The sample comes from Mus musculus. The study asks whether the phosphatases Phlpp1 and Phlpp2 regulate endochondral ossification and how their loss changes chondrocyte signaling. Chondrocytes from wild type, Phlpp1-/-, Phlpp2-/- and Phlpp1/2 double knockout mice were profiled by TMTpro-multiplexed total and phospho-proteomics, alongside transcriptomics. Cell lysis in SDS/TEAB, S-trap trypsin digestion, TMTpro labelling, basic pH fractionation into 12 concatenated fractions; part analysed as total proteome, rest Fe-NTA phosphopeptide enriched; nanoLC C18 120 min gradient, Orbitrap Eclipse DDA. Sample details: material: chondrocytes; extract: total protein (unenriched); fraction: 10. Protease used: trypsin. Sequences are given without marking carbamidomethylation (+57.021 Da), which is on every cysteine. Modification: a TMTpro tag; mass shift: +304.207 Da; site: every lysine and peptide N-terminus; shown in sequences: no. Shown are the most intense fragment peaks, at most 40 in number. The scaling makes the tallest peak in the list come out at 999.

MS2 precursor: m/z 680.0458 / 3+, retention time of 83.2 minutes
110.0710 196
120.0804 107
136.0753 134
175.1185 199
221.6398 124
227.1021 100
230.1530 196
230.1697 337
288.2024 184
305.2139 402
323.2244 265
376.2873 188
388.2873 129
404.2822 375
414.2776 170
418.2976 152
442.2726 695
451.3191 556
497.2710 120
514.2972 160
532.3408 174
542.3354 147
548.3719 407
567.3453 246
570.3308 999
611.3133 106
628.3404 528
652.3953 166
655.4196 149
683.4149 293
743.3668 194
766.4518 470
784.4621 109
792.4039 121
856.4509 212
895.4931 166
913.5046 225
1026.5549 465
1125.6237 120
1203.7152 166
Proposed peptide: HQLTEVGLLDNPELR (confidence 0.99)
Modified residues: only the fixed ones; Chemical formula: C83[13C]7H149N23[15N]2O28; Mass error: -1.2 ppm; Explained intensity: 64%; Source protein: F-box only protein 22 (Fbxo22, Q78JE5); Position in protein: 203-217; Organism: Mus musculus; Neutral mass: 2037.116 Da; Order not shown by the fragments: G7-L8, P12-E13
Ions assigned: 110.0710 imm(H), 175.1185 y1, 221.6398 b1++, 227.1021 PE internal, 288.2024 y2, 305.2139 tag ion, 414.2776 a1, 442.2726 b1, 497.2710 y4-NH3, 514.2972 y4, 542.3354 a2, 570.3308 b2, 611.3133 y5-NH3, 628.3404 y5, 655.4196 a3, 683.4149 b3, 743.3668 y6, 766.4518 b4-H2O, 784.4621 b4, 856.4509 y7, 895.4931 b5-H2O, 913.5046 b5, 1026.5549 y9, 1125.6237 y10